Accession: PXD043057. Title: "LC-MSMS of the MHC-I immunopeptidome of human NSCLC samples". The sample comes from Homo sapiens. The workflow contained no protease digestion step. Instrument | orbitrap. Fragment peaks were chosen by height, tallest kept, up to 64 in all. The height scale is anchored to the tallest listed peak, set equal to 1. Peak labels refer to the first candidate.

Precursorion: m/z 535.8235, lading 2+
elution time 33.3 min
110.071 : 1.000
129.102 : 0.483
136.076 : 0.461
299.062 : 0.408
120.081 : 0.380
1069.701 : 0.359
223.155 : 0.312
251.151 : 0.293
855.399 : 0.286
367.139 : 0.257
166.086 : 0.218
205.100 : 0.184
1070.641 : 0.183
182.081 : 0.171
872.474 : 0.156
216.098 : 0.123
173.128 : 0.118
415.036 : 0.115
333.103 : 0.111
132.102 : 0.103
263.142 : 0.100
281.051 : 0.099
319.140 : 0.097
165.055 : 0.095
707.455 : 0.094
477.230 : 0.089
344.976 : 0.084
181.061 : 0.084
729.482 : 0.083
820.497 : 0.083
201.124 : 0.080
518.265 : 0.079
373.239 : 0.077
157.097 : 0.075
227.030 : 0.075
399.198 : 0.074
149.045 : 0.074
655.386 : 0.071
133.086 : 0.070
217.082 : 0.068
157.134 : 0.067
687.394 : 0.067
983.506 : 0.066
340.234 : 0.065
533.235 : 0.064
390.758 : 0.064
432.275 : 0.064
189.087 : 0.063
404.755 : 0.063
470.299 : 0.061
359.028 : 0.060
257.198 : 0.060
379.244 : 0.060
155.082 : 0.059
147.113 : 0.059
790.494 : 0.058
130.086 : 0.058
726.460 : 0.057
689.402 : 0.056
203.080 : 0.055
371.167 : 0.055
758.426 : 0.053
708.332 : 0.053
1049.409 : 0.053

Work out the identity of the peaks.
imm(H) 110.071
a2+ 223.155
b2+ 251.151
precursor+ 1070.641
y1+ 132.102
y2+ 263.142
b6+ 707.455
y7+ 820.497
b7++ 404.755
b3+ 379.244
b7-H2O+ 790.494

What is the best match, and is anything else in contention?
#1 HLKKTVTML - 98%